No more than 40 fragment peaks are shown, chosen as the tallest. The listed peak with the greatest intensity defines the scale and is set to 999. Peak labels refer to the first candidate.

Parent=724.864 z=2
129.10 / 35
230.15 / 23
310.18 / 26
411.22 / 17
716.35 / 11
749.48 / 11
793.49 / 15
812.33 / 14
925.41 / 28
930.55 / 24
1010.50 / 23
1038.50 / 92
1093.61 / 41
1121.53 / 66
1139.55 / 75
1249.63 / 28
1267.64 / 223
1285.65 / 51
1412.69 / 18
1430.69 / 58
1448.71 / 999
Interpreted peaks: 310.18 is y2+, 411.22 is y3+, 716.35 is precursor-NH3++, 793.49 is y6+, 812.33 is b6+, 925.41 is b7+, 930.55 is y7+, 1010.50 is a8+, 1038.50 is b8+, 1093.61 is y8+, 1121.53 is b9-H2O+, 1139.55 is b9+, 1249.63 is b10-H2O+, 1267.64 is b10+, 1448.71 is precursor+
Proposed sequence: (pyro)-QEDYHRLLTKY (confidence 0.99)
Modified residues: cyclisation to pyroglutamate on the N-terminus
Chemical formula: C66H97N17O20
Share of listed intensity explained: 90%
Bond coverage: 8 of 10
Precursor neutral mass: 1447.713 Da

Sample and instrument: Sample species: Homo sapiens. A protease was not used on the sample before the peptides were measured. Spectra were acquired on Orbitrap Fusion Lumos.